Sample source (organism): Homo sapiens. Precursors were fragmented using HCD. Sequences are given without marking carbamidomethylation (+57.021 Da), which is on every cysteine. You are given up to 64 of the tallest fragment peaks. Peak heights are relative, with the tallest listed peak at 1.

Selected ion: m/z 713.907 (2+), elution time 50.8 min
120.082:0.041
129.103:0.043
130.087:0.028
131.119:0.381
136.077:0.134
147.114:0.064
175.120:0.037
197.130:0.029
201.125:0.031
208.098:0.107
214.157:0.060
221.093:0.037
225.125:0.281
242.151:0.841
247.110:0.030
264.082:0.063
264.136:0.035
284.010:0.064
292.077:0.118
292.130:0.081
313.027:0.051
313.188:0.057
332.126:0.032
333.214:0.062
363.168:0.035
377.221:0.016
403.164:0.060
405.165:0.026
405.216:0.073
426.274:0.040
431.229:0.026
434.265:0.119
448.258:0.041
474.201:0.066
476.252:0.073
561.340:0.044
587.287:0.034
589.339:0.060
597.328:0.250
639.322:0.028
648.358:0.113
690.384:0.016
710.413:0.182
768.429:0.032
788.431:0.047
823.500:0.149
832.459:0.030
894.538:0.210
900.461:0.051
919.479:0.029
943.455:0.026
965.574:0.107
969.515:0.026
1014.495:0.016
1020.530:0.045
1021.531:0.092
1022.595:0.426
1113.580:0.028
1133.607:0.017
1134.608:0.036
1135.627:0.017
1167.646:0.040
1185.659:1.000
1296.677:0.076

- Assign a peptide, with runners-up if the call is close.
  LQYGAALIYTSVK (99%)

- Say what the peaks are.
  1185.659 [y11], 242.151 [b2], 1022.595 [y10], 225.125 [b2-NH3], 597.328 [y5], 894.538 [y8], 710.413 [y6], 823.500 [y7], 136.077 [immonium Y], 434.265 [y4], 648.358 [y12-H2O++], 965.574 [y9], 292.130 [int. QY], 405.216 [b3], 147.114 [y1], 333.214 [y3], 214.157 [a2], 313.188 [int. GAAL], 129.103 [y1-H2O], 1167.646 [y11-H2O], 221.093 [int. YG], 264.136 [int. QY-CO], 363.168 [int. YGAA], 587.287 [b6-NH3], 130.087 [y1-NH3], 377.221 [a3]

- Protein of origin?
  Cytoplasmic dynein 1 light intermediate chain 1 (DYNC1LI1, Q9Y6G9), residues 276 to 288; number of other genes with the same peptide: 1.

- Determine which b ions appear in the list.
  b2 and b3.

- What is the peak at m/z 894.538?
  m/z 894.538 corresponds to y8, i.e. the last 8 residues (ALIYTSVK), charge 1+.

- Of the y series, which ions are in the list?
  y1, y3, y4, y5, y6, y7, y8, y9, y10 and y11.